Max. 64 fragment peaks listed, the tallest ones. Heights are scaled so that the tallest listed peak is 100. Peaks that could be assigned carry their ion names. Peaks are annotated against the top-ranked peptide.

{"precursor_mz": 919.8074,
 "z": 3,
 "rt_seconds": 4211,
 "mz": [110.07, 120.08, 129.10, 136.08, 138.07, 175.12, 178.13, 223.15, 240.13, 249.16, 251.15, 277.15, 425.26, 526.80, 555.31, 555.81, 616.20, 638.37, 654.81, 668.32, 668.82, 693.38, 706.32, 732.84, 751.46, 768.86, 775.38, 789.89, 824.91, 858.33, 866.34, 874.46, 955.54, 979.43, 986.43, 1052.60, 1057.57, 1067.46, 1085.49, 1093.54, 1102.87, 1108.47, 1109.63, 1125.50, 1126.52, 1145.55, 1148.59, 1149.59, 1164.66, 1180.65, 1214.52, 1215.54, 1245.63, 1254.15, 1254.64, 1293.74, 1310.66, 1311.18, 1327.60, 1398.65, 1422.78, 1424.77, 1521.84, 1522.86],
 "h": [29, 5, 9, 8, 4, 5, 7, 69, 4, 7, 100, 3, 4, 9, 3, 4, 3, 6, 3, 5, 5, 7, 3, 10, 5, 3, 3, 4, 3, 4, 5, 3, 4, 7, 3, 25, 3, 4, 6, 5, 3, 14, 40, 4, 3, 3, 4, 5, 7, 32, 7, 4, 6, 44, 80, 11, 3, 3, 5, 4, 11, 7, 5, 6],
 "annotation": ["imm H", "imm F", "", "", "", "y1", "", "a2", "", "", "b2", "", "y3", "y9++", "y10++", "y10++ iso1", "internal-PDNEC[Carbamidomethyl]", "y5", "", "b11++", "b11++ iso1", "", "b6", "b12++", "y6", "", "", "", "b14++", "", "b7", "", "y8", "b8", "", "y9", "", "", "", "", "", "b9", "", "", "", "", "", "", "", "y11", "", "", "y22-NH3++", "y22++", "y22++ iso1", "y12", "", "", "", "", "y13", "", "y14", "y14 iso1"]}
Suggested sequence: HLPDNEC[Carbamidomethyl]IEKVEIAGPGFINVHLR
Assignment confidence: secure
Modifications: carbamidomethylation on C7
Matched intensity: 73%
From protein: Arginine--tRNA ligase, cytoplasmic (RARS1, P54136)
Order not fixed by the main ion series: H1-L2, P3-E6, G17-F18, N20-V21, H22-L23

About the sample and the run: The sample originates from Homo sapiens. Digestion enzyme: trypsin. The fragmentation method was HCD.